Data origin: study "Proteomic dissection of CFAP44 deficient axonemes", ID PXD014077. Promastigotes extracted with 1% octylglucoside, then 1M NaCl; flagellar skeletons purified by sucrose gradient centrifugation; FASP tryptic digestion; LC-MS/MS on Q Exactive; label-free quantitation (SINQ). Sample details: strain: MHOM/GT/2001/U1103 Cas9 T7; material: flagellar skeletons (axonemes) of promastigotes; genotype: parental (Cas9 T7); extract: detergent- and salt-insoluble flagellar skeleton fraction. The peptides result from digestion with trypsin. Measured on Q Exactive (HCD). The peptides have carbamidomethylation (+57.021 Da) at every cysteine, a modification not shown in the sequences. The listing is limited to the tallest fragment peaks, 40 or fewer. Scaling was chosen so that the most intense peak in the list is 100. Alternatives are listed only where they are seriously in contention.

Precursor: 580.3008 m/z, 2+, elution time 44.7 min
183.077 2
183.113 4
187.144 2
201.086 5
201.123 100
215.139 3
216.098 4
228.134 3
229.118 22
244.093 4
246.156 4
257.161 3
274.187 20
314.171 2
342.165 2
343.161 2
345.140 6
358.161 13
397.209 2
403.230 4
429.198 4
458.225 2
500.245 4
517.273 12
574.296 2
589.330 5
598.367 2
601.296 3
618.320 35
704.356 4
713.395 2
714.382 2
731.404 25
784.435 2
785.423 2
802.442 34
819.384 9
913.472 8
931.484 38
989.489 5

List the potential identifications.
1. DIEALTNEVR (99%)

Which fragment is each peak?
internal EA-H2O (183.077), internal LT-CO (187.144), internal EA (201.086), a2 (201.123), internal LT (215.139), internal TN (216.098), b2 (229.118), internal NE (244.093), y2-NH3 (257.161), y2 (274.187), internal IEA (314.171), internal NEV (343.161), internal TNE (345.140), b3 (358.161), y3 (403.230), b4 (429.198), internal LTNE (458.225), y4-NH3 (500.245), y4 (517.273), y5-NH3 (601.296), y5 (618.320), y6-H2O (713.395), y6-NH3 (714.382), y6 (731.404), y7-H2O (784.435), y7 (802.442), y8-H2O (913.472), y8 (931.484)

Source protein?
Uncharacterized protein (LMXM_16_1550, E9AQW8), residues 951 to 960.

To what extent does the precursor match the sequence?
Theoretical m/z 580.3013; mass error -0.9 ppm.

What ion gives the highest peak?
The peak at m/z 201.123 is a2: the first 2 residues (DI), charge 1+, minus CO.

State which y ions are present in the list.
y2, y3, y4, y5, y6, y7 and y8.